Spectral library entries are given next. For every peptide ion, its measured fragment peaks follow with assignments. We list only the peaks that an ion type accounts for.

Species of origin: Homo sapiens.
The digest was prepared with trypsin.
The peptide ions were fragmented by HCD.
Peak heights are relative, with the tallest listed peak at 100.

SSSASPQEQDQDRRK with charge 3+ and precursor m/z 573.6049
<peaks>
101.072 | 7 Q immonium;
102.055 | 16 E immonium;
112.088 | 8 R-NH3 immonium;
129.102 | 31 y1-H2O+;
130.087 | 8 y1-NH3+;
131.082 | 9 int(SA-CO);
147.076 | 44 a2+;
147.113 | 17 y1+;
157.061 | 18 b2-H2O+;
159.077 | 17 int(SA);
175.071 | 32 b2+;
226.120 | 9 int(PQ);
228.099 | 7 int(SSA-H2O);
230.163 | 6 y3++;
244.093 | 31 b3-H2O+;
246.110 | 7 int(SSA);
315.132 | 10 b4-H2O+;
351.707 | 7 y5++;
459.316 | 22 y3+;
537.772 | 11 y8++;
593.292 | 7 y9-NH3++;
598.249 | 8 int(PQEQD);
601.797 | 11 y9++;
641.323 | 9 y10-H2O++;
641.813 | 21 y10-NH3++;
650.323 | 100 y10++;
685.324 | 11 y11-NH3++;
693.839 | 77 y11++;
702.405 | 8 y5+;
720.362 | 10 y12-H2O++;
720.854 | 7 y12-NH3++;
729.357 | 47 y12++;
763.872 | 9 y13-H2O++;
764.363 | 17 y13-NH3++;
772.874 | 96 y13++;
816.394 | 11 y14++
</peaks>
Confidence: probable

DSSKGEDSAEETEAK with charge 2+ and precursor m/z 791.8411
<peaks>
102.055 | 6 E immonium;
129.102 | 100 y1-H2O+;
130.086 | 8 y1-NH3+;
147.112 | 18 y1+;
216.134 | 41 int(SK);
218.149 | 44 y2+;
272.088 | 7 b3-H2O+;
329.182 | 4 y3-H2O+;
347.192 | 5 y3+;
448.237 | 23 y4+;
475.214 | 7 b5+;
568.224 | 4 b11++;
577.280 | 7 y5+;
604.252 | 6 b6+;
647.287 | 22 y12++;
647.788 | 22 y12++ iso1;
690.808 | 16 y13++;
691.308 | 20 y13++ iso1;
706.314 | 6 y6+;
719.279 | 14 b7+;
734.319 | 14 y14++;
734.819 | 21 y14++ iso1;
777.355 | 7 y7+;
782.826 | 25 p-H2O++;
864.380 | 26 y8+;
979.418 | 25 y9+;
1006.386 | 6 b10+;
1108.456 | 7 y10+;
1165.487 | 84 y11+
</peaks>
Confidence: confident

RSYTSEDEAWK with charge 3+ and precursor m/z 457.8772
<peaks>
129.102 | 15 y1-H2O+;
130.086 | 17 y1-NH3+;
136.076 | 19 Y immonium;
147.113 | 34 y1+;
159.092 | 52 W immonium;
171.076 | 6 int(TS-H2O);
189.087 | 11 int(TS);
199.071 | 23 int(SE-H2O);
217.082 | 22 int(SE);
227.066 | 9 int(ED-H2O);
244.140 | 20 b2+;
245.076 | 22 int(ED);
245.624 | 13 b4-H2O++;
258.123 | 9 int(AW);
289.140 | 13 b5-H2O++;
315.181 | 5 y2-H2O+;
316.113 | 20 int(DEA);
316.164 | 7 y2-NH3+;
333.192 | 55 y2+;
379.208 | 36 a3+;
404.229 | 43 y3+;
407.203 | 88 b3+;
480.256 | 17 a4+;
490.240 | 69 b4-H2O+;
508.251 | 64 b4+;
515.260 | 16 y4-H2O+;
533.272 | 38 y4+;
567.288 | 17 a5+;
577.273 | 67 b5-H2O+;
595.283 | 47 b5+;
648.298 | 100 y5+;
696.329 | 7 a6+;
724.325 | 20 b6+;
759.330 | 21 y6-H2O+;
777.339 | 43 y6+;
839.349 | 14 b7+;
846.356 | 8 y7-H2O+;
864.373 | 30 y7+
</peaks>
Confidence: confident